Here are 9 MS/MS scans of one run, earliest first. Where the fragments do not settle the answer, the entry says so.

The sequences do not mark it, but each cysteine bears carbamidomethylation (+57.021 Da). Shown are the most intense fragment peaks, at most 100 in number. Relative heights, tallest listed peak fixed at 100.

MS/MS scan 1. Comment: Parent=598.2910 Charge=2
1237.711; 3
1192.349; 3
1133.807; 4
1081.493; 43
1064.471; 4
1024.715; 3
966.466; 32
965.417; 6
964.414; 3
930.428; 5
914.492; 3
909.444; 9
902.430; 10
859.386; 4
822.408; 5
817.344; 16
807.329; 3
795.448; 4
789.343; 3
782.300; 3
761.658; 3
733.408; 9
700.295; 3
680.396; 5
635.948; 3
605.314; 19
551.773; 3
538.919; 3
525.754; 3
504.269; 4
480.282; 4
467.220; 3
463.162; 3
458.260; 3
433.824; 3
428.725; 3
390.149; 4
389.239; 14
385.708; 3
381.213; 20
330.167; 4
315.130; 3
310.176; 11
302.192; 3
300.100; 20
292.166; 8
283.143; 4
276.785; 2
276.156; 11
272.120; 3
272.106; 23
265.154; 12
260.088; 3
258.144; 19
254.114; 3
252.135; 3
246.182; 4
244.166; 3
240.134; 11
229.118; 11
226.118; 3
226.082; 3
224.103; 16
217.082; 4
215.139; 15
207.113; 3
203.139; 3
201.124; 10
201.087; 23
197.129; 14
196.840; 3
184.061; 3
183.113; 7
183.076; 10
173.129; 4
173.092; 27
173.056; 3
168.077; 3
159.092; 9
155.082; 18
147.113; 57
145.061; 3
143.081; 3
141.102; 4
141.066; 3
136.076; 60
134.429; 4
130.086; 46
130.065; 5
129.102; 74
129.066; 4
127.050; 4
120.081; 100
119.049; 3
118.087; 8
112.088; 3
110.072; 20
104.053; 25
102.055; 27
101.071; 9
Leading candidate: unidentified

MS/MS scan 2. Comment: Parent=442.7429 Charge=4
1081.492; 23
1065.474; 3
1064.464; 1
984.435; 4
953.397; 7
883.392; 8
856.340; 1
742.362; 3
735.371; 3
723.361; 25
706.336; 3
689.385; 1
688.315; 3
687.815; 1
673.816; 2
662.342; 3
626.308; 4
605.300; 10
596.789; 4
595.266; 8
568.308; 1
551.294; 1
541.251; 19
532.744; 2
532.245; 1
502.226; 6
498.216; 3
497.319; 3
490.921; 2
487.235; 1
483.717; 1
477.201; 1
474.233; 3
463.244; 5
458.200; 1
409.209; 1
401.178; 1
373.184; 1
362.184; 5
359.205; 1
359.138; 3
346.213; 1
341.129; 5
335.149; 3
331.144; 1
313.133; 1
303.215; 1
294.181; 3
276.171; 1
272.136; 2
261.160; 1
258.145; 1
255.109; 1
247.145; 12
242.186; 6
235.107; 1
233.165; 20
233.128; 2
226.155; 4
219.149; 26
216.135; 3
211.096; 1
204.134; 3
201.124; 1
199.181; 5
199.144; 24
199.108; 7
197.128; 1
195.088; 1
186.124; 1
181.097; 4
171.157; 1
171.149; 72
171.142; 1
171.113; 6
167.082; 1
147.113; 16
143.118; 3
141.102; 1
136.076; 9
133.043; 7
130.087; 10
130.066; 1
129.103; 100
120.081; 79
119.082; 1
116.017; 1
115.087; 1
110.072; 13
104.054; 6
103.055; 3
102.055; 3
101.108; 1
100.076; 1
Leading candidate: unidentified
Seems to contain ions of: VVVFIKPTCPYCRK (4+), giving y1 at 147.11; b2 at 199.14; y2 at 303.22; y3 at 463.24; y4 at 626.31; y5 at 723.36; y6 at 883.39; y7 at 984.44; y8 at 1081.49

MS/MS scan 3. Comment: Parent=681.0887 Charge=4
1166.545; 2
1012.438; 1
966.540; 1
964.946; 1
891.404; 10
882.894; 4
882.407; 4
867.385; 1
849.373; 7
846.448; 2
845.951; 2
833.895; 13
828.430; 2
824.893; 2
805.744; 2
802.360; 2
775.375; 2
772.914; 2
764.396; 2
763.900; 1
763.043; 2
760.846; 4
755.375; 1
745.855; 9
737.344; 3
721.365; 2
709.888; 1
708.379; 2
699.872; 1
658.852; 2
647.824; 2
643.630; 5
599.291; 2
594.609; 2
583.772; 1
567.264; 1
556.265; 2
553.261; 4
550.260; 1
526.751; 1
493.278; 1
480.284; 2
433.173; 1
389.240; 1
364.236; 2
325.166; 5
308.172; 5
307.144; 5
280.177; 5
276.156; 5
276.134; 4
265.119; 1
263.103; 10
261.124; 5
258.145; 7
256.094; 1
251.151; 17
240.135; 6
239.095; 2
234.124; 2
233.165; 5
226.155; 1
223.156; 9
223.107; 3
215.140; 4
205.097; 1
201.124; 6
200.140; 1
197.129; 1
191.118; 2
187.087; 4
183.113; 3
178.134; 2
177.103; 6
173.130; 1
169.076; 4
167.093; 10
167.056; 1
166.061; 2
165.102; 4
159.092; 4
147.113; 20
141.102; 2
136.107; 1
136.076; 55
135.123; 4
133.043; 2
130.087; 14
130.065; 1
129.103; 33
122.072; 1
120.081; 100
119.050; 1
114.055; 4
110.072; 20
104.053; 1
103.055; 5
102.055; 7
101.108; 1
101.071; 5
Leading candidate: no reliable match

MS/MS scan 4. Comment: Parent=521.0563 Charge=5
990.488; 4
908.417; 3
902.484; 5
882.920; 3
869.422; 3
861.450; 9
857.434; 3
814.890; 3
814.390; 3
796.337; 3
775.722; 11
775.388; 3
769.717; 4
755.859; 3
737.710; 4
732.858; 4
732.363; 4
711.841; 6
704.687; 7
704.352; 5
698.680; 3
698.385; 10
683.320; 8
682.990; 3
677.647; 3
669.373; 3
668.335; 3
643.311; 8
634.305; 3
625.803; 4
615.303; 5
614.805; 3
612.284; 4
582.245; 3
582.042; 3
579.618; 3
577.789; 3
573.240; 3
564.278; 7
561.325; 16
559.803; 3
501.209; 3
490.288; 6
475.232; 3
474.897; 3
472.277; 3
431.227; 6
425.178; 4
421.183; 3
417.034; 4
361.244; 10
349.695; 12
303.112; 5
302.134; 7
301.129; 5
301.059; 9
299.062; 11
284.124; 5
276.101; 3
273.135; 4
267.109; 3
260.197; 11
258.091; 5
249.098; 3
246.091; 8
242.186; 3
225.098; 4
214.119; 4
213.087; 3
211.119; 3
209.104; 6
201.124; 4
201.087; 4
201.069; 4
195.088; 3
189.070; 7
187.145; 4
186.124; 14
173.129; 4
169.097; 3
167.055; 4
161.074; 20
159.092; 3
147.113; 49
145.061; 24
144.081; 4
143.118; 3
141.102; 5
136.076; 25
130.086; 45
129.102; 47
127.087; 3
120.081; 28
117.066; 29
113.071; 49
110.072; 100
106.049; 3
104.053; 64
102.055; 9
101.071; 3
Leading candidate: no reliable match

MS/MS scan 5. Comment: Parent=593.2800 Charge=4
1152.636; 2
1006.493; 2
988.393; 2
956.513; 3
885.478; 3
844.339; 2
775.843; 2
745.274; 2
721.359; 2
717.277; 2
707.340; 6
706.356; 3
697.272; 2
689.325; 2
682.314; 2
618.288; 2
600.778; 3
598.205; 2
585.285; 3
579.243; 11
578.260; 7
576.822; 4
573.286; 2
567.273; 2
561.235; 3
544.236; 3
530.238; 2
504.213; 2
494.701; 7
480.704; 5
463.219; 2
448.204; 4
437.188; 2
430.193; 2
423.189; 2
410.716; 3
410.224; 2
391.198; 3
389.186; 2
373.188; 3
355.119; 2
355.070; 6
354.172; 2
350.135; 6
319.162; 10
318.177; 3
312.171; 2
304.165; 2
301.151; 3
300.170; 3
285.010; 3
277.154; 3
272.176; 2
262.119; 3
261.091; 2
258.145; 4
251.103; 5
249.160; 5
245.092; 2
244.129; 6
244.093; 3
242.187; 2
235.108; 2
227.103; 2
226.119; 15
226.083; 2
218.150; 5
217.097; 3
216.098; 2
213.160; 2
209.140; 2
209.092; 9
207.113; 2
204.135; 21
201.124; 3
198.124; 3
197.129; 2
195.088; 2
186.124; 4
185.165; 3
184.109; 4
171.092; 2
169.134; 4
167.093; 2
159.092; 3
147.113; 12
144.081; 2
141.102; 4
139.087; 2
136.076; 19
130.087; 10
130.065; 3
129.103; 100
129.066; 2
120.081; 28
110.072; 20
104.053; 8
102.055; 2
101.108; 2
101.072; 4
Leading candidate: EKFSQCGHVMFAEIKMENGK [90%]
Modified residues: only the fixed ones
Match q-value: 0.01
From protein: Myelin expression factor 2 (Myef2, Q8C854)
Order not shown by the fragments: E1-K2, F3-E13, M16-E17
Explained peaks: Imm-Q at 101.07; Imm-K at 101.11; a1 at 102.06; Imm-M at 104.05; Imm-H at 110.07; Imm-F at 120.08; y1-H2O at 129.10; y1-NH3 at 130.09; y1 at 147.11; y2-H2O at 186.12; y2 at 204.14; b2 at 258.15; y3-NH3 at 301.15; y3 at 318.18; int(CGH) at 355.12; int(KME) at 389.19; y7^2 at 410.22; y4-NH3 at 430.19; y5-NH3 at 561.24; y5 at 578.26; y6-NH3 at 689.33; y6 at 706.36

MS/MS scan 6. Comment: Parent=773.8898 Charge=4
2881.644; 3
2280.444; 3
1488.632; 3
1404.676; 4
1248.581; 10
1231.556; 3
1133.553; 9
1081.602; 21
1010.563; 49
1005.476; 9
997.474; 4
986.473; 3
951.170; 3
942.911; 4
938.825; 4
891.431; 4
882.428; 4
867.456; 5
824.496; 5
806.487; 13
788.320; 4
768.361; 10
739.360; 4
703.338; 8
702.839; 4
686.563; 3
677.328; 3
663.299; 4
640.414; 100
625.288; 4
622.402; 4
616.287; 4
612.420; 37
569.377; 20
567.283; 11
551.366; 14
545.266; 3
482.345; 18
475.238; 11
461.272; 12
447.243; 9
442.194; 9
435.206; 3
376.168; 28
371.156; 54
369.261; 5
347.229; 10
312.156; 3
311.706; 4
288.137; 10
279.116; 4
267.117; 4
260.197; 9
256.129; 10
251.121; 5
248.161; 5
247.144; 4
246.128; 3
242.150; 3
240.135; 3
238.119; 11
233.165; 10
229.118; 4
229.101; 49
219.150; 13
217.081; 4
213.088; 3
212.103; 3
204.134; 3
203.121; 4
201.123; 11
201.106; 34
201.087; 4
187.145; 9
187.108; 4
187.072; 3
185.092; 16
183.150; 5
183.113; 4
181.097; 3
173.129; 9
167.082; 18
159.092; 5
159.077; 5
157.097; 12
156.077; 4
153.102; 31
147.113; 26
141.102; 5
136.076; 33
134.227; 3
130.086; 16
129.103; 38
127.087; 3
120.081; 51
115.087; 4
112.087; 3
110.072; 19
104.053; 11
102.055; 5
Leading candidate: none found

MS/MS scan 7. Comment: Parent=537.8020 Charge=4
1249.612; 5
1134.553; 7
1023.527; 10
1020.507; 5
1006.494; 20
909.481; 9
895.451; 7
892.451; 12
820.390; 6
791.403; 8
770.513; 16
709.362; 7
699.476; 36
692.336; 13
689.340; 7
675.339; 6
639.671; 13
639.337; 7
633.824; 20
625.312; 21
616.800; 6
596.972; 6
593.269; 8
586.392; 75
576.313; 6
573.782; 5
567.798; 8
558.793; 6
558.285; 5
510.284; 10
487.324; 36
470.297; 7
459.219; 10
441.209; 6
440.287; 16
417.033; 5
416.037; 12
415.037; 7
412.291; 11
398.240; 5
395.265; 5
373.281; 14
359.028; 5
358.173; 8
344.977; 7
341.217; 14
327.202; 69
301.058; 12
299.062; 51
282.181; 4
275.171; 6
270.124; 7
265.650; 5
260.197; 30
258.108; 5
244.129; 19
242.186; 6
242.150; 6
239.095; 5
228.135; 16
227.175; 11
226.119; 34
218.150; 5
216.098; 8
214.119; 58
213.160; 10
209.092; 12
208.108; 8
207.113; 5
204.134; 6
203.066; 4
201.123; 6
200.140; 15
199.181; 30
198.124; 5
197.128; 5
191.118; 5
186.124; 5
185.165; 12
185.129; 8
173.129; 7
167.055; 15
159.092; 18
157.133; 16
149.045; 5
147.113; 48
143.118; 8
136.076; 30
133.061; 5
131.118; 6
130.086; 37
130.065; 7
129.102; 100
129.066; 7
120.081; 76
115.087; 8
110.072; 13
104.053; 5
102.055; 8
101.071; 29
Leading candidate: unidentified

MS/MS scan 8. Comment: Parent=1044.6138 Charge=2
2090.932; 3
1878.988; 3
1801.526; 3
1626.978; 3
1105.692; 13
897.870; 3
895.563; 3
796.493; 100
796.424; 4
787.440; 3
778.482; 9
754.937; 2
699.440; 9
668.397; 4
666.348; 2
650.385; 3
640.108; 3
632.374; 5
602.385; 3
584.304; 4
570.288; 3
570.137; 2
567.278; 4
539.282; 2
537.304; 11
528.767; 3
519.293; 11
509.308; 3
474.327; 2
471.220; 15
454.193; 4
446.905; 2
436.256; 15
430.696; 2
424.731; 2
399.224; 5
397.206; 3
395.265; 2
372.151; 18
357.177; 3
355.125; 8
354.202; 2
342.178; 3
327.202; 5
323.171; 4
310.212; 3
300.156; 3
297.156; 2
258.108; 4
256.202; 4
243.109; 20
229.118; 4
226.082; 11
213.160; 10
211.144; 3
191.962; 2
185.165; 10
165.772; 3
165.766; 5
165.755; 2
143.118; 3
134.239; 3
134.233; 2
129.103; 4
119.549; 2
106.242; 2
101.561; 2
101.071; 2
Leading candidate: no reliable match
Seems to contain ions of: LVNQEVLADPLVPPQLTIK (2+), giving b2 at 213.16; b3 at 327.20; y4 at 474.33; b5 at 584.30; y5 at 602.39; y6 at 699.44; y7 at 796.49; y8 at 895.56; y10 at 1105.69

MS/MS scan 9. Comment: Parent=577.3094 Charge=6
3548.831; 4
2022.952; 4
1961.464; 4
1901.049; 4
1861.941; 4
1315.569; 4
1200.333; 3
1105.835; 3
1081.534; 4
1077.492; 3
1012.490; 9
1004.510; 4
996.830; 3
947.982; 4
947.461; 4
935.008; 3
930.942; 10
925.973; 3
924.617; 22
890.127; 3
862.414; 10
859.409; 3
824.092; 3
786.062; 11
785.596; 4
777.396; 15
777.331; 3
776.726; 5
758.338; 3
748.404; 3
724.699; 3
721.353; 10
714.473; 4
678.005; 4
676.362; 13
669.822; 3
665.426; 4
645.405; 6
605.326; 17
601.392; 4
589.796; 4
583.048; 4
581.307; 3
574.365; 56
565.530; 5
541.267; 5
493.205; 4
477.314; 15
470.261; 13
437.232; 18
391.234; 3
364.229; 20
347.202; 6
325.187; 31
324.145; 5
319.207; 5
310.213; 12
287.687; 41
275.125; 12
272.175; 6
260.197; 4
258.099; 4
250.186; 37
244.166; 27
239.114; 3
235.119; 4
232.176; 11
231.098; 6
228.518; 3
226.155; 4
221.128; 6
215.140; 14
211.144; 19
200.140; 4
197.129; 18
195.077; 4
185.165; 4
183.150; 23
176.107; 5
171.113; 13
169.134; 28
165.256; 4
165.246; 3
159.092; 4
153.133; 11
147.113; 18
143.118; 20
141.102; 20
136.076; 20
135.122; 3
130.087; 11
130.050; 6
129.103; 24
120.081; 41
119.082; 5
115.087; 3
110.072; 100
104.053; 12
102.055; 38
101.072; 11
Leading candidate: unidentified

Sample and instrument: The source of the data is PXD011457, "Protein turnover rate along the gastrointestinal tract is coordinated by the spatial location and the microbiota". The sample derives from Mus musculus. Experimental condition: fraction: SAX fraction pH 3. Protease for the digest: trypsin. Fragment ions were generated by HCD.